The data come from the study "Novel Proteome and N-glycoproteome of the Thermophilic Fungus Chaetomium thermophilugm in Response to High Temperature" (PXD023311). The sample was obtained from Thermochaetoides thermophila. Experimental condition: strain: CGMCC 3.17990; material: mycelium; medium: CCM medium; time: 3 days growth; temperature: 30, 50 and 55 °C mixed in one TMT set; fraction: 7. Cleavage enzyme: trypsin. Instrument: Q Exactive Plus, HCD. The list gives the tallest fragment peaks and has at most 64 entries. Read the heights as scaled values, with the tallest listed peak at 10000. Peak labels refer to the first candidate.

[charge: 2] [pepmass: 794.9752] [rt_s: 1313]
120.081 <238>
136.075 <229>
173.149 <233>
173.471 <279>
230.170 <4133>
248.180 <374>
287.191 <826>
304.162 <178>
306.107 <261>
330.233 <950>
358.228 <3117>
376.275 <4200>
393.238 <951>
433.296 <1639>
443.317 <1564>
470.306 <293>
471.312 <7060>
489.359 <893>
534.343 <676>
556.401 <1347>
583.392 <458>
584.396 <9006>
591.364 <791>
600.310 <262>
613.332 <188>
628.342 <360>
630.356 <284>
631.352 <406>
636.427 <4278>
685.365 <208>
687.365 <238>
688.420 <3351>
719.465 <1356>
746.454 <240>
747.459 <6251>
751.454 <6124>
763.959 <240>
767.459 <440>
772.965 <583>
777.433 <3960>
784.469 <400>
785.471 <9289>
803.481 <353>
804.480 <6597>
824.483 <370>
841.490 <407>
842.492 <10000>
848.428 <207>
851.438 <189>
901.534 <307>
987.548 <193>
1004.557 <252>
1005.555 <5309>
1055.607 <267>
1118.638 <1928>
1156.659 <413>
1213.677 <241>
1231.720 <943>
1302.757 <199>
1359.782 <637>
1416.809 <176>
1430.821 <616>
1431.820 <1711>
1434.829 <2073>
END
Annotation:
376.275: y(1)+
433.296: y(2)+
534.343: y(3)+
591.364: y(4)+
688.420: y(5)+
785.471: y(6)+
393.238: y(6)++
842.492: y(7)+
1005.555: y(8)+
1118.638: y(9)+
1231.720: y(10)+
1302.757: y(11)+
287.191: b(1)+
358.228: b(2)+
471.312: b(3)+
584.396: b(4)+
747.459: b(5)+
804.480: b(6)+
901.534: b(7)+
1055.607: b(9)+
1156.659: b(10)+
1213.677: b(11)+
767.459: y(6)-H2O+
824.483: y(7)-H2O+
987.548: y(8)-H2O+
330.233: a(2)+
443.317: a(3)+
556.401: a(4)+
719.465: a(5)+
136.075: imm. Y
230.170: intact tag
Shortlist:
  (+229.16)-GALLYGPPGTGK(+229.16) (0.99)
PTMs: a TMT 6/10/11-plex tag on the N-terminus and a TMT 6/10/11-plex tag on K12; Calculated mass: 1587.9390 Da; Mass error: -2.0 ppm; Share of listed intensity explained: 75%; Bonds covered: 11 of 11; Organism: Chaetomium thermophilum; Observed mass: 1587.936 Da; Residues the ladder does not order: none